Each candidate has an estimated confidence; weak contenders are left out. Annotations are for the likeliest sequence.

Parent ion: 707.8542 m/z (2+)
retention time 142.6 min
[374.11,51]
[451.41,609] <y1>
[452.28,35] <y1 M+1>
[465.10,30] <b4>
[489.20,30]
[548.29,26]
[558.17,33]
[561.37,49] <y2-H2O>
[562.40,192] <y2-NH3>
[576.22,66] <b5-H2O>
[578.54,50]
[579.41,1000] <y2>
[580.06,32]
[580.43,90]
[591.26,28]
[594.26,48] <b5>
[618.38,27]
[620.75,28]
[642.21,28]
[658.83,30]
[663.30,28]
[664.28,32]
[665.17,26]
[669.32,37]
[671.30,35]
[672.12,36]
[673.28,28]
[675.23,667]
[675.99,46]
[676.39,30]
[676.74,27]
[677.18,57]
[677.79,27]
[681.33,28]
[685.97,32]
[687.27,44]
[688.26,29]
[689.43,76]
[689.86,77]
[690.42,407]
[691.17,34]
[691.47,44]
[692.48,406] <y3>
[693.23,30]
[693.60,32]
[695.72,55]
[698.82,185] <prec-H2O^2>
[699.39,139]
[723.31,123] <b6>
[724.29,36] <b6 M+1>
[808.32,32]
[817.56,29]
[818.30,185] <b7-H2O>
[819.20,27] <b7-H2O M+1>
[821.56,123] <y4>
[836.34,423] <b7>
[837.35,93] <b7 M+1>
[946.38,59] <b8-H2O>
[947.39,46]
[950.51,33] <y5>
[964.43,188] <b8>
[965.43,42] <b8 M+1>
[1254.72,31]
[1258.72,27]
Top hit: SFDDEEIQK(tmtpro) (prob. 0.99)
Molecular formula: C55[13C]7H96N12[15N]2O23; Calculated monoisotopic mass: 1413.6948 Da; Share of listed intensity explained: 59%; Protein match: A-kinase anchor protein 8 (AKAP8, O43823); Position in protein: 399-407; Precursor neutral mass: 1413.694 Da; Order not shown by the fragments: S1-D4

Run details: The sample was sourced from Homo sapiens. Ramos cells treated with competitors (50 µM, 3 h) then alkyne probes (10 µM, 1 h); lysate click-conjugated to biotin-azide, streptavidin-enriched, on-bead trypsin digest, TMT labelled, fractionated; C18 nanoLC, Orbitrap MS3-based TMT quantification. Protease used: trypsin. Fragmented by CID. Low-resolution MS/MS; allow 0.5 m/z on fragment masses.